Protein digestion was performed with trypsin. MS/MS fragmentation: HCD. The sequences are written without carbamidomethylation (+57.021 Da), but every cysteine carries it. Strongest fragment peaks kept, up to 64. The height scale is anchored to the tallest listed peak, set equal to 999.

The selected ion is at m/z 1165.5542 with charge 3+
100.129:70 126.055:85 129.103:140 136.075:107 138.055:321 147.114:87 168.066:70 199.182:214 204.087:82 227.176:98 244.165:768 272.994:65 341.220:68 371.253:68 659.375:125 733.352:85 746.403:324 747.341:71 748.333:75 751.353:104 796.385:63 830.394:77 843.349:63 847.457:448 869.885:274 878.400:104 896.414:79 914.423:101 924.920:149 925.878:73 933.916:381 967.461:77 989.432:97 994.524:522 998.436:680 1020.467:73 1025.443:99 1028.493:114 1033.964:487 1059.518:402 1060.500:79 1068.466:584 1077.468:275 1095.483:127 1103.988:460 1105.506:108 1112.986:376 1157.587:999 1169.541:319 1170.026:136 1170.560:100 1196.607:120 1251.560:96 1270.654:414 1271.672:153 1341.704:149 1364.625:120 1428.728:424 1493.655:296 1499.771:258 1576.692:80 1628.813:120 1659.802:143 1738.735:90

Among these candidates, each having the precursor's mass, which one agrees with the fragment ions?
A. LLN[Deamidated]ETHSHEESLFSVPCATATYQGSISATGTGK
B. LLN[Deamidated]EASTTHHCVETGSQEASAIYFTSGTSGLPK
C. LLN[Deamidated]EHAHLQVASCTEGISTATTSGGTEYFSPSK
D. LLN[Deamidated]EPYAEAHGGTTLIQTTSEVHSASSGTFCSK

(B)
How many b and y ions does each candidate match? 3 for A, 24 for B, 3 for C and 2 for D.

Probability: 0.99
Annotation:
ion	m/z
y1 +K	147.114
y2 +P	244.165
y7	659.375
y8 +S	746.403
y9 +T	847.457
y10 +F	994.524
y11 +Y	1157.587
y12 +I	1270.654
y13 +A	1341.704
y14 +S	1428.728
y15 +A	1499.771
y16 +E	1628.813
b2 +LL	227.176
b10	1105.506
b12 +CV	1364.625
b13 +E	1493.655
b13²⁺	747.341
b16²⁺ +TGS	869.885
b17²⁺ +Q	933.916
b18²⁺ +E	998.436
b19²⁺ +A	1033.964
b20²⁺ +S	1077.468
b21²⁺ +A	1112.986
b22²⁺ +I	1169.541
y1-H2O	129.103
b14-H2O	1576.692
b17-H2O²⁺	924.920
b18-H2O²⁺	989.432
b19-NH3²⁺	1025.443
b20-H2O²⁺	1068.466
b21-H2O²⁺	1103.988
a2	199.182
imm Y	136.075